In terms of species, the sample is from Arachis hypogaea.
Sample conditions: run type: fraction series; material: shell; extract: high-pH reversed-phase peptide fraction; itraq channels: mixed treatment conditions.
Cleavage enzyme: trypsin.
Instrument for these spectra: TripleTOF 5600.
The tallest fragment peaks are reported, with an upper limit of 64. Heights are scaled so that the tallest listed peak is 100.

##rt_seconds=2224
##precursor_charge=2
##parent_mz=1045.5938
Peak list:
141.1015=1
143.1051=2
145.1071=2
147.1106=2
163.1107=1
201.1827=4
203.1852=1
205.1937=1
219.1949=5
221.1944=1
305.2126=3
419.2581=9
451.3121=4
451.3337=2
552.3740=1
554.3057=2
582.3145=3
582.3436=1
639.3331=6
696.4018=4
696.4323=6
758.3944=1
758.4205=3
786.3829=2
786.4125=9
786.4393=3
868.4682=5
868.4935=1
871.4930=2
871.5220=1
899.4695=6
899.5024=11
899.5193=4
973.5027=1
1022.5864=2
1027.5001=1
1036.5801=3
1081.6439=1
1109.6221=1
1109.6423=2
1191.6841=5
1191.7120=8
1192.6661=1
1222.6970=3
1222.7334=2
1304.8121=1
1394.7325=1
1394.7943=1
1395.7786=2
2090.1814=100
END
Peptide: [iTRAQ8plex]-NYGFLPLIGDGSTK[iTRAQ8plex] 99%
Calculated monoisotopic mass: 2089.1669 Da | Precursor mass error: +2.9 ppm | Intensity explained: 69% | Protein: NAD-dependent epimerase/dehydratase domain-containing protein (Ahy_B02g058827, A0A445AFH3) | Species: Arachis hypogaea | Order not shown by the fragments: P6-L7, G9-D10, G11-S12
Interpreted peaks:
m/z 2090.1814: prec
m/z 899.5024: b5
m/z 786.4125: b4
m/z 419.2581: b1
m/z 696.4323: y4
m/z 639.3331: b3
m/z 868.4682: y6
m/z 1191.6841: y9
m/z 451.3121: y1
m/z 1222.6970: b8
m/z 305.2126: cleaved tag
m/z 1036.5801: prec-H2O++
m/z 582.3145: b2
m/z 871.4930: a5
m/z 1109.6221: b7
m/z 552.3740: y2